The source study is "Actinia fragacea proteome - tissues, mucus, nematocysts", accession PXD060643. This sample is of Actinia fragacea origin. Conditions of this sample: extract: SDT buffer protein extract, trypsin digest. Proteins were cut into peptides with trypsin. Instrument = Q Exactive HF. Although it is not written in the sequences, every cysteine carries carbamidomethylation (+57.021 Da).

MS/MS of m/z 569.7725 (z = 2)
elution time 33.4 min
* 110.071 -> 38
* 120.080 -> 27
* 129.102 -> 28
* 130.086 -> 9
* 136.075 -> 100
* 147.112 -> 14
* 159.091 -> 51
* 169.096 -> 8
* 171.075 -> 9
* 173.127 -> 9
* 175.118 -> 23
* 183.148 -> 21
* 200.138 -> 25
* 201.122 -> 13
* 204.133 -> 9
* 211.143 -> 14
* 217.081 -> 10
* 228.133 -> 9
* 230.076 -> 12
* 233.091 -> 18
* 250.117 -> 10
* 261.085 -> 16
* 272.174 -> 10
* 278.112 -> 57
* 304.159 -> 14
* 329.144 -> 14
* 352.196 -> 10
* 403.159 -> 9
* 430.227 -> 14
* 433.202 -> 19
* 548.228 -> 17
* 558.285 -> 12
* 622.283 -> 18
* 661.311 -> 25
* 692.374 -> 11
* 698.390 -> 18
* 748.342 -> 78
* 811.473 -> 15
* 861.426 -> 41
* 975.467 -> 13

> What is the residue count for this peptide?
A total of 9 residues.

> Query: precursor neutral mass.
Subtract 1.00728 from the m/z and multiply the result by 2: 1137.530 Da.

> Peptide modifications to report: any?
No reportable modification.

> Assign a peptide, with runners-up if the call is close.
YNISLDEER [0.99]

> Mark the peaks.
y1	175.118
y2	304.159
y3	433.202
y4	548.228
y5	661.311
y6	748.342
y7	861.426
y8	975.467
b2	278.112
b2-NH3	261.085
a2	250.117
int(IS-CO)	173.127
int(NI-CO)	200.138
int(IS)	201.122
int(NI)	228.133
imm. Y	136.075

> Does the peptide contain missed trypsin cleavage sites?
No missed sites.

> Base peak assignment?
At m/z 136.075 the ion is imm. Y, which denotes the immonium ion of tyrosine.

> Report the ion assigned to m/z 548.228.
mz=548.228; ion=y4; description=the last 4 residues (DEER), charge 1+